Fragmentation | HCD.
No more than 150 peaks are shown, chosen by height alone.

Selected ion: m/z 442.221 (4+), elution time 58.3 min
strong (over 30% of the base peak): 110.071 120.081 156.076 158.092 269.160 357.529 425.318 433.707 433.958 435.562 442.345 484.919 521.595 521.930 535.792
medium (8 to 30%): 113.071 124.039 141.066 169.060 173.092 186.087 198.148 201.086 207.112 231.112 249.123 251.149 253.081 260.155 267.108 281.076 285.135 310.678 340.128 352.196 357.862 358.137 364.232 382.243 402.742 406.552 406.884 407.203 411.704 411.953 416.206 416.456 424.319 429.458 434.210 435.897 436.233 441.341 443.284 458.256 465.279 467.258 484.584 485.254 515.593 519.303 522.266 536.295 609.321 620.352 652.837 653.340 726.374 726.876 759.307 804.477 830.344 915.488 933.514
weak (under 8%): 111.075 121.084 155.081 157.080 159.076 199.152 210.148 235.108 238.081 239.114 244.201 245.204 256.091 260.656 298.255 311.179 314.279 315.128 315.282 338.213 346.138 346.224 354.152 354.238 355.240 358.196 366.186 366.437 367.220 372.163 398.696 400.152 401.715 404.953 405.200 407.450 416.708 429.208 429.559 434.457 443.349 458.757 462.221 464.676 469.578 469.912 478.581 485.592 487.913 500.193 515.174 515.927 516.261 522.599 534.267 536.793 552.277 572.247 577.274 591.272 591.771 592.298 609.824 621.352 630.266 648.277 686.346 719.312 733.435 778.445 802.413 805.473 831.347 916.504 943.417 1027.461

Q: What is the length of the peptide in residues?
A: Peptide length = 15 residues.

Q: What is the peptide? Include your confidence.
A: NAEFSFHEALTHLLH, 99%

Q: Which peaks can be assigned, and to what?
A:
ion	m/z
y1	156.076
immonium H	110.071
immonium F	120.081
a2	158.092
y12(3+) isotope	484.919
y9(2+)	535.792
y11(3+)	435.562
y9(3+)	357.529
y2	269.160
y12(3+)	484.584
y3	382.243
y4(2+)	260.155
y4	519.303
y11(3+) isotope	435.897
b2-NH3	169.060
y10(3+)	406.552
y9(2+) isotope	536.295
FS-CO internal	207.112
y5	620.352
AE-CO internal	173.092
b2	186.087
y5(2+)	310.678
y11(2+)	652.837
y11(2+) isotope	653.340
y8-H2O(2+)	458.256
y2-H2O	251.149
LTH internal	352.196
y10(2+)	609.321
AE internal	201.086
y10(3+) isotope	406.884
y9(3+) isotope	357.862
FH internal	285.135
y11(3+) 2nd isotope	436.233
y8	933.514
y7(2+)	402.742
y8(2+)	467.258
y7	804.477
LTHL internal	465.279
y3-H2O	364.232
HE internal	267.108
y12(3+) 2nd isotope	485.254
y12(2+)	726.374
y12(2+) isotope	726.876
y8-H2O(2+) isotope	458.757
y4(2+) isotope	260.656
y9(3+) 2nd isotope	358.196
y10(2+) isotope	609.824
y5 isotope	621.352
FS internal	235.108
TH internal	239.114
y5(2+) isotope	311.179
y6	733.435
b3	315.128
y1 isotope	157.080
immonium H isotope	111.075
y9(2+) 2nd isotope	536.793
immonium F isotope	121.084
y12(3+) 3rd isotope	485.592
SFH internal	372.163
y7 isotope	805.473
y6(2+)	367.220

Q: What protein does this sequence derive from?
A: Polyunsaturated fatty acid lipoxygenase ALOX15B (ALOX15B, O15296), residues 362 to 376.

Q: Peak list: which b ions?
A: b2 and b3.